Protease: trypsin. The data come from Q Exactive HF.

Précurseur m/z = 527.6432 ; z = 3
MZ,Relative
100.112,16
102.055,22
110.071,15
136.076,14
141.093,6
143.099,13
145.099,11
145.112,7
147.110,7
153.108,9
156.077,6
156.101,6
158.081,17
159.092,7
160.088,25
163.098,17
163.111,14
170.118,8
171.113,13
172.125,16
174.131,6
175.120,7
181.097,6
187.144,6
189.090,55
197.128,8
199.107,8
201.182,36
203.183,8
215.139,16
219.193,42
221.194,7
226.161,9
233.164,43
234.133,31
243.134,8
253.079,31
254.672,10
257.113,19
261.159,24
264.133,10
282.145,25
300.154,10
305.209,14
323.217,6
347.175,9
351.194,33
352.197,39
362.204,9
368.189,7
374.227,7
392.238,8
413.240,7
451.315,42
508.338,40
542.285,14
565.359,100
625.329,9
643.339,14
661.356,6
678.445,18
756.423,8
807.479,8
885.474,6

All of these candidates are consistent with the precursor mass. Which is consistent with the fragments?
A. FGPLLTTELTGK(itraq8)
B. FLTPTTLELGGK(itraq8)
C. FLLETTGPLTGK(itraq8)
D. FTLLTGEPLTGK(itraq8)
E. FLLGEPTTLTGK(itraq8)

B fits best. b and y ions matched: 4 for A, 10 for B, 5 for C, 5 for D and 5 for E.

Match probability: 99%
Fragment matches: 451.315 [y1], 226.161 [y1++], 508.338 [y2], 254.672 [y2++], 565.359 [y3], 678.445 [y4], 807.479 [y5], 261.159 [b2], 362.204 [b3], 661.356 [b6], 643.339 [b6-H2O], 756.423 [b7-H2O], 885.474 [b8-H2O], 233.164 [a2], 282.145 [internal TPT-H2O], 300.154 [internal TPT], 413.240 [internal LTPT], 102.055 [Imm-E], 305.209 [tag ion]